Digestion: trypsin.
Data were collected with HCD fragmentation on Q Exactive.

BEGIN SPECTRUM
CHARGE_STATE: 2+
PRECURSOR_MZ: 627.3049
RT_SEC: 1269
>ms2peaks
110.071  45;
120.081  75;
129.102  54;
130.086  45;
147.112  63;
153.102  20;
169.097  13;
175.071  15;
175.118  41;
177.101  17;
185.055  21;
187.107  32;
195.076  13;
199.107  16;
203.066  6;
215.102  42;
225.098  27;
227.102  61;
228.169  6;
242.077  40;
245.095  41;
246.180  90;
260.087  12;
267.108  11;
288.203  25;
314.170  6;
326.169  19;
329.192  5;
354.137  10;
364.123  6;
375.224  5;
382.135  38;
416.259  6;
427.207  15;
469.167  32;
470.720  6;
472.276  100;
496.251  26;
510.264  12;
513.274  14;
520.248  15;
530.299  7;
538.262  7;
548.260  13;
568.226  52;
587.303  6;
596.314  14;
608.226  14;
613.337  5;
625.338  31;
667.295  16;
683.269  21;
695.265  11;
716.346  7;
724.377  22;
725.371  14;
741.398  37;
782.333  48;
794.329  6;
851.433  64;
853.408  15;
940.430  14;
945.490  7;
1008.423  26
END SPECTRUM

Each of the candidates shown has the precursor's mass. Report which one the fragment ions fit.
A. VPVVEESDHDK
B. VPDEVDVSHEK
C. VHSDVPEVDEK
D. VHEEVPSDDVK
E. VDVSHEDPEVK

Answer E: VDVSHEDPEVK. A count of matched b and y ions gives 1 for A, 1 for B, 3 for C, 3 for D and 17 for E.

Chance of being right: 0.99
Assignments: 472.276: y4, 246.180: y2, 147.112: y1, 129.102: y1-18, 782.333: b7, 110.071: immonium H, 130.086: y1-17, 215.102: b2, 382.135: HED internal, 469.167: SHED internal, 187.107: a2, 1008.423: b9, 326.169: PEV internal, 667.295: b6, 853.408: y7, 427.207: y7(2+), 520.248: y9(2+), 940.430: y8, 510.264: a5, 354.137: SHE internal, 538.262: b5, 716.346: y6, 228.169: y2-18, 587.303: y5, 364.123: HED-18 internal, 314.170: b3, 470.720: y8(2+), 375.224: y3